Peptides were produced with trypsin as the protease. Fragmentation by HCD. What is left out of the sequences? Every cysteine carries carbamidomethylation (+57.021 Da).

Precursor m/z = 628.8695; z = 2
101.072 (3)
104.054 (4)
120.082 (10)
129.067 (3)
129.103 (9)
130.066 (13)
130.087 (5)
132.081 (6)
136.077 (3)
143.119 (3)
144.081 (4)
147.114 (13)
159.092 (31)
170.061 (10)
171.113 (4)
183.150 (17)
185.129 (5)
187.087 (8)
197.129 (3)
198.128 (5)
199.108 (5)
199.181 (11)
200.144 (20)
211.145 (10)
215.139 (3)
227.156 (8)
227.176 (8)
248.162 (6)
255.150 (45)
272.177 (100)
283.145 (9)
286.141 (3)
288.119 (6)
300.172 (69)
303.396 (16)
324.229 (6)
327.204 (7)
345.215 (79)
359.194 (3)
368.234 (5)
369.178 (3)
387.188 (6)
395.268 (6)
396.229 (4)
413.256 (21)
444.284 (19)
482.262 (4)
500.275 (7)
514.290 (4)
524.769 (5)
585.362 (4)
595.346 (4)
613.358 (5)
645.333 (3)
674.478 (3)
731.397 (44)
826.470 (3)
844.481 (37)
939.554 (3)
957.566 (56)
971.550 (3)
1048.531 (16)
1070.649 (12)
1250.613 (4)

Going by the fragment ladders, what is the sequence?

Neutral mass 1255.724 Da (precursor m/z 628.8695, 2+).

Reading from the C-terminal end, the y series starts at water plus a proton (19.018):
y1 147.114: +128.096 = K
y2 248.162: +101.048 = T
y3 345.215: +97.053 = P
y4 444.284: +99.069 = V
y ion 731.397: +287.113 = a gap that may be T + W (this step gives no order)
y ion 844.481: +113.084 = L/I
y ion 957.566: +113.085 = L/I
y ion 1070.649: +113.083 = L/I
Subtracting the last y ion from MH+: 186.08 = W

b series, read from the N-terminus, starting from a proton (1.007):
b2 300.172: +299.165 = a gap that may be L/I + W (this step gives no order)
b3 413.256: +113.084 = L/I

That gives WLLL{287.113}VPTK; these steps do not settle the rest. Leu and Ile weigh the same, so both are written L.

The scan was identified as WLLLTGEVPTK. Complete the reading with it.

Gap 287.113 -> TGE (287.112)
Its calculated mass is 1255.718 Da, and the precursor gives 1255.724.

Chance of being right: 0.99
Fragment matches:
  129.10 y1-H2O
  130.09 y1-NH3
  147.11 y1
  159.09 immonium W
  171.11 internal PT-CO
  197.13 internal VP
  199.11 internal PT
  199.18 internal LL-CO
  215.14 internal LT
  227.18 internal LL
  248.16 y2
  272.18 a2
  286.14 internal GEV
  288.12 internal TGE
  300.17 b2
  327.20 y3-H2O
  345.22 y3
  387.19 internal TGEV
  413.26 b3
  444.28 y4
  731.40 y7
  826.47 y8-H2O
  844.48 y8
  939.55 y9-H2O
  957.57 y9
  1070.65 y10